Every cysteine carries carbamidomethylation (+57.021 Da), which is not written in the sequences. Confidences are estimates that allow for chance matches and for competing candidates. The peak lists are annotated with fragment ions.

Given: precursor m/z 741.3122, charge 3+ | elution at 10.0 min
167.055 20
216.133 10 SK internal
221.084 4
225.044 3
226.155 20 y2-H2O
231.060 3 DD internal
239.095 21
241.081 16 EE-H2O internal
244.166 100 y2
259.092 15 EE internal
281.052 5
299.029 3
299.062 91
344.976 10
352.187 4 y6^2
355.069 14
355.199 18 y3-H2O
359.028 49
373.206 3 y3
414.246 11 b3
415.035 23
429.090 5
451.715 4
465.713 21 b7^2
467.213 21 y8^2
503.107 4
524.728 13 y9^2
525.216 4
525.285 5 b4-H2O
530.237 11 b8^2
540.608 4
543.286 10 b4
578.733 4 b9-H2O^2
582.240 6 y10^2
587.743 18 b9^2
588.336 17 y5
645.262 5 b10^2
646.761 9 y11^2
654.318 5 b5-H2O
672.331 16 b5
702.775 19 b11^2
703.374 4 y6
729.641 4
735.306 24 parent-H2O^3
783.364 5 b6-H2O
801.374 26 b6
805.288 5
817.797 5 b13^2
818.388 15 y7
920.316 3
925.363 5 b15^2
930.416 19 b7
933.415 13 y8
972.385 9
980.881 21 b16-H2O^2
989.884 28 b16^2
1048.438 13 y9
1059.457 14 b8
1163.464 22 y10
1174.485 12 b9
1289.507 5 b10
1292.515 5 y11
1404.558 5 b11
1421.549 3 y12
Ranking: {"RKEEEEEEDDDDDSKEPK": "99%"}
Chemical formula: C87H136N24O44; Theoretical neutral mass: 2220.9142 Da; Share of listed intensity explained: 69%; Bonds covered: 13 of 17; From protein: Chromodomain-helicase-DNA-binding protein 4 (CHD4, Q14839); Location: 132-149; Species: Homo sapiens; Measured neutral mass: 2220.915 Da; Order not shown by the fragments: R1-E3, S14-K15, P17-K18

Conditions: Species sampled: Homo sapiens. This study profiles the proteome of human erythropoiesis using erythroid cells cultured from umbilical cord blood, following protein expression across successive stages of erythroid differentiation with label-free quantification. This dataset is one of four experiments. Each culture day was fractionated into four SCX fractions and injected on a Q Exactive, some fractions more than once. The protease used was trypsin. Fragmentation = HCD.